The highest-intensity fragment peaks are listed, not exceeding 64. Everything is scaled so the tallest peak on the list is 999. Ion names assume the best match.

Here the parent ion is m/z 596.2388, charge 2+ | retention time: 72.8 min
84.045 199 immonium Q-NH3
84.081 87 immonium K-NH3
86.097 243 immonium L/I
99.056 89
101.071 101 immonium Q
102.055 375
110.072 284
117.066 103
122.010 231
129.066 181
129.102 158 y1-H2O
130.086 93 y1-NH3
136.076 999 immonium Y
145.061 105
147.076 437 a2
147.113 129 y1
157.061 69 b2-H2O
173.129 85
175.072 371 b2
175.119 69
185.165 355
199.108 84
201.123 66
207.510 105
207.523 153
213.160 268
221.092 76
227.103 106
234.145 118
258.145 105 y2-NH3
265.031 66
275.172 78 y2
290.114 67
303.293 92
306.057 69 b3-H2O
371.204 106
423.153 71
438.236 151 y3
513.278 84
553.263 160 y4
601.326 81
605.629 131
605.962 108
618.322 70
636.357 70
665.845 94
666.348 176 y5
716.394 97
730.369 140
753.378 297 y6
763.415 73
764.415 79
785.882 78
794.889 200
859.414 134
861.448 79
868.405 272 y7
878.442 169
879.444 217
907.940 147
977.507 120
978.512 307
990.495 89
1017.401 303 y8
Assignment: SSC[Methylthio]DSLDYQK
Confidence in the match: almost certain
PTMs: methylthio (MMTS) blocking on C3
Chemical formula: C47H74N12O20S2
Monoisotopic mass: 1190.4584 Da
Matched intensity: 44%
Backbone bonds with an ion: 8 of 9
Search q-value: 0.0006
Source protein: Origin recognition complex subunit 1 (Orc1, Q9Z1N2)
Location: 254-263
Taxon: Mus musculus
Residues the ladder does not order: none

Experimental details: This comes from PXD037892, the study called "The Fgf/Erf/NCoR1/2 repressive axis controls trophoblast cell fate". Sampled organism(s): Mus musculus. Sample details: strain: TSGFP trophoblast stem cell line; material: trophoblast stem cells; genotype: Tbl1x-3xFlag overexpression; treatment: PD0325901; dose: 3 µM; extract: anti-FLAG co-immunoprecipitation of nuclear extract, on-bead digest; method: Q Exactive HF. The proteins were cleaved with trypsin. Fragmentation by HCD.